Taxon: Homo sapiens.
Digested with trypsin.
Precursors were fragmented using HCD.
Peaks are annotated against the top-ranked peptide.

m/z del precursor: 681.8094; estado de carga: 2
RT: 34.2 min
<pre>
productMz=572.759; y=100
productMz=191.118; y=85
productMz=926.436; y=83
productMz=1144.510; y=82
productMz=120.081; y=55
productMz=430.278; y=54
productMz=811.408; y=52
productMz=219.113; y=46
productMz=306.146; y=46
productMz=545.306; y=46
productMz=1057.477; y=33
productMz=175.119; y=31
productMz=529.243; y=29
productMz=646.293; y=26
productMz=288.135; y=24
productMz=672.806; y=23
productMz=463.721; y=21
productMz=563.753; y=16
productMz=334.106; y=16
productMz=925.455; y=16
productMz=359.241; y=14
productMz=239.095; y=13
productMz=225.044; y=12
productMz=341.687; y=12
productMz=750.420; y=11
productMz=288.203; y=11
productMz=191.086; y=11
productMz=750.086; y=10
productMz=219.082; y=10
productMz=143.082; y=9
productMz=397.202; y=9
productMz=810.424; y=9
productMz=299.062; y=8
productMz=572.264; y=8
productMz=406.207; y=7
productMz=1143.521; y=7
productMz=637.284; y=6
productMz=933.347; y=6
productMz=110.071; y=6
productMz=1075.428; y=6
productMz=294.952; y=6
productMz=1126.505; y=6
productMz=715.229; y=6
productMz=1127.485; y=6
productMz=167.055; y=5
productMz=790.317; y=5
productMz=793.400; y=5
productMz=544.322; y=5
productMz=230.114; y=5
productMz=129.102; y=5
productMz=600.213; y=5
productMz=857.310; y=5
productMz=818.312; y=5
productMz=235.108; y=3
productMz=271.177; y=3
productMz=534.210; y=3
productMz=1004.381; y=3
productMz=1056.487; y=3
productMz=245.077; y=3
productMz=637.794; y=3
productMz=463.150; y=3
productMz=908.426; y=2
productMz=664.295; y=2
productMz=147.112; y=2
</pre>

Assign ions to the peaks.
175.12 (y1) | 288.20 (y2) | 359.24 (y3) | 430.28 (y4) | 545.31 (y5) | 341.69 (y6++) | 811.41 (y7) | 406.21 (y7++) | 926.44 (y8) | 463.72 (y8++) | 1057.48 (y9) | 529.24 (y9++) | 1144.51 (y10) | 572.76 (y10++) | 646.29 (y11++) | 219.11 (b2) | 306.15 (b3) | 818.31 (b7) | 933.35 (b8) | 1004.38 (b9) | 1075.43 (b10) | 271.18 (y2-NH3) | 793.40 (y7-H2O) | 397.20 (y7-H2O++) | 908.43 (y8-H2O) | 1126.51 (y10-H2O) | 1127.49 (y10-NH3) | 563.75 (y10-H2O++) | 637.28 (y11-H2O++) | 288.14 (b3-H2O) | 191.12 (a2) | 790.32 (a7) | 672.81 (p-H2O++) | 143.08 (AA internal) | 191.09 (SM-CO internal) | 219.08 (SM internal) | 235.11 (FS internal) | 245.08 (DE internal) | 334.11 (SMD internal) | 463.15 (SMDE internal) | 110.07 (imm H) | 120.08 (imm F)

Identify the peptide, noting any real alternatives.
1. AFSMDEHN[Deamidated]AALR (99%)

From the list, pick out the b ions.
b2, b3, b7, b8, b9 and b10.